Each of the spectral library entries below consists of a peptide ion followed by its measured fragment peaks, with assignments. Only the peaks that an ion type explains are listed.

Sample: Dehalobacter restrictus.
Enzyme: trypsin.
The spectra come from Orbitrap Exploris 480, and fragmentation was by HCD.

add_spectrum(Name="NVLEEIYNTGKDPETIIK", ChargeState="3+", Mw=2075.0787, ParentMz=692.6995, ions={129.102: (9, "y1-H2O"), 130.086: (6, "y1-NH3"), 136.076: (7, "immonium Y"), 147.113: (13, "y1"), 186.124: (100, "a2"), 187.144: (5, "y3++"), 214.119: (32, "b2"), 215.139: (12, "TI internal"), 243.134: (16, "LE internal"), 259.093: (8, "EE internal"), 260.197: (13, "y2"), 278.114: (2, "YN internal"), 327.203: (7, "b3"), 328.150: (2, "PET internal"), 354.166: (3, "LEE-H2O internal"), 372.176: (22, "LEE internal"), 373.281: (3, "y3"), 441.234: (3, "PETI internal"), 457.267: (2, "ETII internal"), 474.329: (6, "y4"), 485.261: (4, "LEEI internal"), 535.240: (2, "EEIY internal"), 608.333: (4, "y11++"), 689.864: (8, "y12++"), 700.423: (30, "y6"), 746.406: (9, "y13++"), 810.928: (5, "y14++"), 815.451: (7, "y7"), 866.444: (3, "y15-H2O++"), 875.448: (8, "y15++"), 931.990: (11, "y16++"), 943.546: (2, "y8"), 1000.567: (10, "y9"), 1101.623: (7, "y10"), 1198.635: (3, "y11-NH3"), 1215.659: (9, "y11"), 1361.694: (3, "y12-NH3"), 1378.725: (9, "y12")})
Posterior probability: 99%

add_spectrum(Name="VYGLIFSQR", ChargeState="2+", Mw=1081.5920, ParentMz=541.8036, ions={112.087: (1, "immonium R-NH3"), 120.081: (8, "immonium F"), 136.076: (66, "immonium Y"), 143.118: (3, "GL-CO internal"), 158.093: (1, "y1-NH3"), 171.113: (2, "GL internal"), 175.119: (10, "y1"), 199.180: (2, "LI-CO internal"), 216.097: (1, "SQ internal"), 221.092: (5, "YG internal"), 227.176: (2, "LI internal"), 233.165: (2, "IF-CO internal"), 235.107: (1, "FS internal"), 235.144: (51, "a2"), 261.159: (1, "IF internal"), 263.139: (15, "b2"), 284.197: (3, "GLI internal"), 286.151: (3, "y2-NH3"), 303.177: (2, "y2"), 320.160: (27, "b3"), 334.177: (5, "YGL internal"), 373.183: (5, "y3-NH3"), 390.209: (10, "y3"), 405.249: (6, "a4"), 433.244: (3, "b4"), 447.260: (2, "YGLI internal"), 519.266: (1, "y4-H2O"), 520.249: (4, "y4-NH3"), 537.277: (40, "y4"), 633.340: (1, "y5-NH3"), 650.361: (42, "y5"), 763.445: (12, "y6"), 802.458: (2, "y7-H2O"), 803.445: (3, "y7-NH3"), 820.467: (100, "y7"), 966.502: (1, "y8-NH3"), 983.531: (21, "y8")})
Posterior probability: 99%